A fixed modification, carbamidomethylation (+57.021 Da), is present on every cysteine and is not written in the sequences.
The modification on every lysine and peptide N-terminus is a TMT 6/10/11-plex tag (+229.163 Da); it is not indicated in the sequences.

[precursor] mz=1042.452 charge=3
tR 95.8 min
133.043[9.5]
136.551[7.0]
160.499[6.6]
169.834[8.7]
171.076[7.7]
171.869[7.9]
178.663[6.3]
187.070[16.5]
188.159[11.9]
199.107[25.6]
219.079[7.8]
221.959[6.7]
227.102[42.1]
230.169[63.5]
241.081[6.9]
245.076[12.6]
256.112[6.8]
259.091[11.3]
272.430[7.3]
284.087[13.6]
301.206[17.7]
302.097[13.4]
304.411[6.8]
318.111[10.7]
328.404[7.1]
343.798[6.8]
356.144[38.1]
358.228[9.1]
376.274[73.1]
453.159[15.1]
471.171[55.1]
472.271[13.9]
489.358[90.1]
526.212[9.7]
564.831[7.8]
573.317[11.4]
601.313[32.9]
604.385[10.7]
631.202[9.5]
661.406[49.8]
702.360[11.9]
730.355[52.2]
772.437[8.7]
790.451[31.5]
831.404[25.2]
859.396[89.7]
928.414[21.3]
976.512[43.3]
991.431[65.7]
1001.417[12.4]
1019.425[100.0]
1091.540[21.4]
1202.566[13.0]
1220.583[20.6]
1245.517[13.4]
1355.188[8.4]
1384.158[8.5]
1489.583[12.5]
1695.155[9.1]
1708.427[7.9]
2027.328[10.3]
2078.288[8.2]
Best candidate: AGNEEECPEEDMEGVEDGEEGDLK
Certainty: 99%
Mods: only the fixed ones | Elemental formula: C120[13C]8H199N29[15N]2O55S2 | Calculated monoisotopic mass: 3124.3378 Da | Share of listed intensity explained: 84% | Cleavages seen: 17 of 23 | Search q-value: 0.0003 | Taxon: Homo sapiens | Order not fixed by the main ion series: P8-E9, E10-D11, M12-V15, G18-E19
What each peak is:
mz,ion
133.04,imm(C(cam))
187.07,internal EG
199.11,internal PE-CO
227.10,internal PE
230.17,intact tag
241.08,internal EE-H2O
245.08,internal ED
259.09,internal EE
284.09,internal EDG-H2O
301.21,b1
302.10,internal EDG
318.11,internal MEG
356.14,internal PEE
358.23,b2
376.27,y1
471.17,internal PEED
472.27,b3
489.36,y2
573.32,a4
601.31,b4
604.39,y3
661.41,y4
702.36,a5
730.36,b5
772.44,y5-H2O
790.45,y5
831.40,a6
859.40,b6
976.51,y7
991.43,a7
1001.42,b7-H2O
1019.43,b7
1091.54,y8
1202.57,y9-H2O
1220.58,y9
1245.52,b9
1489.58,b11

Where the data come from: Origin (species): Homo sapiens. Recorded for this sample: strain: KKU-213; material: biliary tract cancer cells; extract: whole proteome. Protein cleavage by trypsin. Recorded on Q Exactive.